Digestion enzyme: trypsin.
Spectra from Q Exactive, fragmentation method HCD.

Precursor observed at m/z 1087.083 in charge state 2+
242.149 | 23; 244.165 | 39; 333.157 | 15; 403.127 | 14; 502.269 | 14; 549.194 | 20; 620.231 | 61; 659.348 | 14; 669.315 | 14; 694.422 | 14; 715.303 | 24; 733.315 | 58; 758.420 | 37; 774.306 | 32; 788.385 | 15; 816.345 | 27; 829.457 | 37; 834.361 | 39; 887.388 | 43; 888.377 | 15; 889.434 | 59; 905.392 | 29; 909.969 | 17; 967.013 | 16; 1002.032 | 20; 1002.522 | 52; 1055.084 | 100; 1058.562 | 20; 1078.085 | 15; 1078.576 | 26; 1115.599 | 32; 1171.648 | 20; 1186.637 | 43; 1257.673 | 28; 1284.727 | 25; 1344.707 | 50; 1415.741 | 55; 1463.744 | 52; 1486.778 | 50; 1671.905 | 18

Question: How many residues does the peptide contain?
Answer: A total of 21 residues.

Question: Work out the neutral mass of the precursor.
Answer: By the relation M = (m/z − 1.00728) × 2, M is 2172.151 Da.

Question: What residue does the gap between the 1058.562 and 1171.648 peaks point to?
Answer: The step is 113.086; leucine or isoleucine (L/I) has residue mass 113.084 and matches it.

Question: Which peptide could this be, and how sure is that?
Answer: {"AVAIM[+15.9949]K[+57.0215]AASAALITNTNSQPK": "90%"}

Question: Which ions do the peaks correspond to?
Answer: 242.149 is b3, 244.165 is y2, 333.157 is internal M[+15.9949]K[+57.0215], 502.269 is b5, 694.422 is b7-CH4SO, 758.420 is b7, 788.385 is y7, 829.457 is b8, 889.434 is y8, 909.969 is y17++, 1002.032 is y19++, 1002.522 is y9, 1055.084 is precursor-CH4SO++, 1058.562 is b11, 1078.085 is precursor-H2O++, 1078.576 is precursor-NH3++, 1115.599 is y10, 1171.648 is b12, 1186.637 is y11, 1257.673 is y12, 1284.727 is b13, 1344.707 is y13, 1415.741 is y14, 1486.778 is y15, 1671.905 is y16